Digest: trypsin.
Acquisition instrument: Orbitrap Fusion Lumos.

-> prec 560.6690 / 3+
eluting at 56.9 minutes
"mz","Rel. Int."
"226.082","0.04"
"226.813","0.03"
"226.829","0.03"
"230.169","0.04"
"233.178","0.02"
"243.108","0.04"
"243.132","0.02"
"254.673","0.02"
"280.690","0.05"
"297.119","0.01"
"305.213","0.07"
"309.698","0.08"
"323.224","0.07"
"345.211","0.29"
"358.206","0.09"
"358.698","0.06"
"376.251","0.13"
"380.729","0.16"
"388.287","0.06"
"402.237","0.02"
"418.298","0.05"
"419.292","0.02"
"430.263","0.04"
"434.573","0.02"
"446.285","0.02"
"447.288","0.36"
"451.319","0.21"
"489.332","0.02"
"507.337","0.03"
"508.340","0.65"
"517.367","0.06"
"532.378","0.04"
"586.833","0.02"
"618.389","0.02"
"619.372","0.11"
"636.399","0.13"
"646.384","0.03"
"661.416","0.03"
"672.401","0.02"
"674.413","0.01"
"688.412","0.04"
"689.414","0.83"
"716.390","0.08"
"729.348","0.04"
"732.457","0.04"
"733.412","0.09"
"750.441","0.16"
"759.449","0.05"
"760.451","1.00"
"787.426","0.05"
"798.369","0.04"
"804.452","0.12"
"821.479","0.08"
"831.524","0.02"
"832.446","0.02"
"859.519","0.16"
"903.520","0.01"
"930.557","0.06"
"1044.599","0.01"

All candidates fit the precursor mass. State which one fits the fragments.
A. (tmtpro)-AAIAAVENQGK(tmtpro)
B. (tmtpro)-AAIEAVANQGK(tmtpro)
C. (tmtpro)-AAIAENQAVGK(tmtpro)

Choice B ((tmtpro)-AAIEAVANQGK(tmtpro)).

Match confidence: firm, 99%
Annotated peaks:
243.108	internal NQ
243.132	internal IE
254.673	y2++
305.213	cleaved tag
376.251	b1
419.292	a2
447.288	b2
451.319	y1
508.340	y2
532.378	a3
618.389	y3-H2O
619.372	y3-NH3
636.399	y3
661.416	a4
689.414	b4
732.457	a5
733.412	y4-NH3
750.441	y4
760.451	b5
804.452	y5-NH3
821.479	y5
831.524	a6
859.519	b6
903.520	y6-NH3
930.557	b7
1044.599	b8